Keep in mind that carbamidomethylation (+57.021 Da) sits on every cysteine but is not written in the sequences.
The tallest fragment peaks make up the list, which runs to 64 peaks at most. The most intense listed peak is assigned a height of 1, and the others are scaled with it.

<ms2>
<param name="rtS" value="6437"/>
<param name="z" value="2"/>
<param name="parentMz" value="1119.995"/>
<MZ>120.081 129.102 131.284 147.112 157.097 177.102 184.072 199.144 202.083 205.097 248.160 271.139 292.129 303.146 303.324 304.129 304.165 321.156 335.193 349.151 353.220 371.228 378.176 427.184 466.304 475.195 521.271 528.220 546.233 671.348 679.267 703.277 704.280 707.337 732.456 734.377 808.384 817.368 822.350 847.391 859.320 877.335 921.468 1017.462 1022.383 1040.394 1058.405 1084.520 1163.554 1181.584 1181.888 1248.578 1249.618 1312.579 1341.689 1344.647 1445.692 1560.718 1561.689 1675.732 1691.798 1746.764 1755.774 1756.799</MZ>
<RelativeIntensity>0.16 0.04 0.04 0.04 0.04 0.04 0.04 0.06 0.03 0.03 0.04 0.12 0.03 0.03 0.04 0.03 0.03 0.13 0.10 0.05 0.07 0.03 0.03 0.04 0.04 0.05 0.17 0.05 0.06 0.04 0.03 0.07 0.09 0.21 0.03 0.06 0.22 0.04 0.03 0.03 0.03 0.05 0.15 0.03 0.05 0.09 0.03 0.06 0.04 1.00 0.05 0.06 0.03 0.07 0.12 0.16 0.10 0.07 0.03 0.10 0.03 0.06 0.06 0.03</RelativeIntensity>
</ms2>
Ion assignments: 147.112: y1 +K | 248.160: y2 +T | 335.193: y3 +S | 521.271: y4 +W | 707.337: y6 +GE | 808.384: y7 +T | 921.468: y8 +L | 1084.520: y9 +Y | 1181.584: y10 +P | 1344.647: y11 +Y | 1445.692: y12 +T | 1560.718: y13 +D | 1675.732: y14 +D | 202.083: b3 +GSG | 349.151: b4 +F | 679.267: b8 | 1058.405: b11 +DTY | 129.102: y1-H2O | 184.072: b3-H2O | 475.195: b6-H2O | 546.233: b7-H2O | 877.335: b10-H2O | 1040.394: b11-H2O | 321.156: a4 | 177.102: GF-CO internal | 205.097: GF internal | 292.129: SGF internal | 120.081: imm(F)
Sequence: GSGFGSADDTYPYLTGEWSTK (0.99)
PTMs: none; Chemical formula: C100H139N23O36; Monoisotopic mass: 2237.9753 Da; Intensity explained: 66%; Bond coverage: 15 of 20; Peptide ends: one end was not made by the enzyme; Order taken from the database: G1-G3, G5-A7, G16-E17

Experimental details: Enzyme used for proteolysis: trypsin. Fragmentation by HCD.